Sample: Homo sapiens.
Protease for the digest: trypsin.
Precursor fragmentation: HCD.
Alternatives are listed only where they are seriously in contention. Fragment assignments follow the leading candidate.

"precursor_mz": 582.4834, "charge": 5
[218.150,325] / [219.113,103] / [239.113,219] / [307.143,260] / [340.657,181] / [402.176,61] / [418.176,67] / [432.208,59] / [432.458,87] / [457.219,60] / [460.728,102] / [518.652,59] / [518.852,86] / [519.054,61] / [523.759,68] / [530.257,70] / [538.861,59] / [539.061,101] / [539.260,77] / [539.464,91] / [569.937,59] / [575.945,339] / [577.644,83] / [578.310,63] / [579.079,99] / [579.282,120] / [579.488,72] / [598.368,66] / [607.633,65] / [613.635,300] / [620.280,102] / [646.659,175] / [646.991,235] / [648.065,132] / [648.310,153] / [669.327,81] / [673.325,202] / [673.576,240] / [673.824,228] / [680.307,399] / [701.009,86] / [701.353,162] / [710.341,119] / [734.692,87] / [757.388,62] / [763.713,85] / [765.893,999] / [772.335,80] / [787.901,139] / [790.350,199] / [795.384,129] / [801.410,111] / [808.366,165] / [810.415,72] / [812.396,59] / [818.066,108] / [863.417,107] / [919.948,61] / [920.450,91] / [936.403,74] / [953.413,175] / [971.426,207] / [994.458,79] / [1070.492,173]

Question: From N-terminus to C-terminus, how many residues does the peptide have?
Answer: 24 residues.

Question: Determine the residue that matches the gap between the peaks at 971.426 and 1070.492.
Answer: Gap 99.066: valine (V), residue mass 99.068.

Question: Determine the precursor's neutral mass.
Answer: 2907.381 Da [(m/z − 1.00728) × 5].

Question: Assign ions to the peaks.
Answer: 307.143 -> y2; 680.307 -> y5; 340.657 -> y5(2+); 994.458 -> y8; 530.257 -> y13(3+); 863.417 -> y14(2+); 575.945 -> y14(3+); 919.948 -> y15(2+); 613.635 -> y15(3+); 646.659 -> y16(3+); 734.692 -> y18(3+); 763.713 -> y19(3+); 818.066 -> y20(3+); 518.652 -> y21(5+); 538.861 -> y22(5+); 219.113 -> b2; 457.219 -> b4; 620.280 -> b5; 808.366 -> b7; 971.426 -> b8; 1070.492 -> b9; 701.009 -> b18(3+); 418.176 -> y3-18; 539.260 -> y9-18(2+); 790.350 -> b7-18; 953.413 -> b8-18; 579.079 -> precursor-17(5+); 239.113 -> int TH; 402.176 -> int THY; 518.852 -> y21(5+) isotope; 519.054 -> y21(5+) 2nd isotope; 539.061 -> y22(5+) isotope; 579.282 -> precursor-17(5+) isotope; 579.488 -> precursor-17(5+) 2nd isotope; 646.991 -> y16(3+) isotope; 920.450 -> y15(2+) isotope

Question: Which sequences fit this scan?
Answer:
* AFTHYSTYVLHERAHTGEKPFEC[Carbamidomethyl]K 0.99